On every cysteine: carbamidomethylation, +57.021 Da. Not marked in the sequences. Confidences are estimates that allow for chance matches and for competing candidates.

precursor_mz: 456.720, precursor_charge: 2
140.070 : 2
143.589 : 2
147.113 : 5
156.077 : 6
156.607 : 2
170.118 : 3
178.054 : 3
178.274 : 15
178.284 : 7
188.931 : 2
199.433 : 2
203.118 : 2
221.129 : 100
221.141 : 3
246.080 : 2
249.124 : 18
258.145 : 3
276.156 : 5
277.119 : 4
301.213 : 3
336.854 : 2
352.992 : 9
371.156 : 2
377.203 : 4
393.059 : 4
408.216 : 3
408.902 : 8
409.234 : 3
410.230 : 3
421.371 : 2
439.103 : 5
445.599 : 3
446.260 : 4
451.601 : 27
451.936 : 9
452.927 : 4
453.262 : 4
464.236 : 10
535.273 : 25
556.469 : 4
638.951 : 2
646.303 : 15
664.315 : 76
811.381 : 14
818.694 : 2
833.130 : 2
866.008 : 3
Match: TFEASTEK
Probability correct: 99%
Calculated monoisotopic mass: 911.4236 Da; Matched intensity: 64%; Bond coverage: 7 of 7; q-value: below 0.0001; From protein: Syntaxin-binding protein 4 (STXBP4, Q6ZWJ1); Position in protein: 422-429; Order not shown by the fragments: none
Labelled peaks:
140.070 : 2 <?>
143.589 : 2 <?>
147.113 : 5 <y1>
156.077 : 6 <?>
156.607 : 2 <?>
170.118 : 3 <?>
178.054 : 3 <?>
178.274 : 15 <?>
178.284 : 7 <?>
188.931 : 2 <?>
199.433 : 2 <?>
203.118 : 2 <?>
221.129 : 100 <a2>
221.141 : 3 <?>
246.080 : 2 <?>
249.124 : 18 <b2>
258.145 : 3 <y2-18>
276.156 : 5 <y2>
277.119 : 4 <int(FE)>
301.213 : 3 <?>
336.854 : 2 <?>
352.992 : 9 <?>
371.156 : 2 <?>
377.203 : 4 <y3>
393.059 : 4 <?>
408.216 : 3 <?>
408.902 : 8 <?>
409.234 : 3 <?>
410.230 : 3 <?>
421.371 : 2 <?>
439.103 : 5 <?>
445.599 : 3 <?>
446.260 : 4 <?>
451.601 : 27 <?>
451.936 : 9 <?>
452.927 : 4 <?>
453.262 : 4 <?>
464.236 : 10 <y4>
535.273 : 25 <y5>
556.469 : 4 <?>
638.951 : 2 <?>
646.303 : 15 <y6-18>
664.315 : 76 <y6>
811.381 : 14 <y7>
818.694 : 2 <?>
833.130 : 2 <?>
866.008 : 3 <?>

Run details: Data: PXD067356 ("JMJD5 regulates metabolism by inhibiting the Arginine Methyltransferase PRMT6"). The study's record names Homo sapiens and Mus musculus. The sample: genotype: JMJD5 wild type. Cleavage enzyme: trypsin. Measured on Orbitrap Fusion Lumos (HCD).